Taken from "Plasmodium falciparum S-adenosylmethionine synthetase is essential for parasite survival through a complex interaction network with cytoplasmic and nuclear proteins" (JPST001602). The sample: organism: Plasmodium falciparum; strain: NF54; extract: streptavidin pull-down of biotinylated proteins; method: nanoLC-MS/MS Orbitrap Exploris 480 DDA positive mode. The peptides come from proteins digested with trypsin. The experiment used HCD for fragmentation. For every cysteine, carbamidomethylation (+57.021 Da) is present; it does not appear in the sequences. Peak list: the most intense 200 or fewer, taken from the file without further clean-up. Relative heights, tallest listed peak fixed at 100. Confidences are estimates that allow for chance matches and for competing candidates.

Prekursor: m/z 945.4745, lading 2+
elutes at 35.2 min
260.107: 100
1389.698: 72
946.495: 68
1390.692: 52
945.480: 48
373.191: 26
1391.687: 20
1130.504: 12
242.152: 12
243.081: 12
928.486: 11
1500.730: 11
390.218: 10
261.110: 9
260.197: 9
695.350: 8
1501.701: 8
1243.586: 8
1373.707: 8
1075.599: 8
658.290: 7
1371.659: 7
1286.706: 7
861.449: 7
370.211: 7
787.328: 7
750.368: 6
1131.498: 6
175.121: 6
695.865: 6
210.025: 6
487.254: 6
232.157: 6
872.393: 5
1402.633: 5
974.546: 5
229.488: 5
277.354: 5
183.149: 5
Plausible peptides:
- MQIQPGCTLEETLEIK [0.99]
Modified residues: only the fixed ones
Chemical formula: C80H136N20O28S2
Monoisotopic mass: 1888.9274 Da
Mass error: +3.7 ppm
Share of listed intensity explained: 60%
Bonds covered: 8 of 15
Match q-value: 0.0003
Observed mass: 1888.934 Da
Stretches of unproven order: M1-Q2, P5-C7, E10-L13, I15-K16
Ion assignments:
260.197 → y2
861.449 → y7
974.546 → y8
1075.599 → y9
1389.698 → y12
695.350 → y12++
260.107 → b2
373.191 → b3
1501.701 → b13
1500.730 → y13-NH3
750.368 → y13-H2O++
243.081 → b2-NH3
242.152 → internal-QI
370.211 → internal-QIQ
658.290 → internal-PGCTLE
261.110 → b2 isotope
1390.692 → y12 isotope
1391.687 → y12 2nd isotope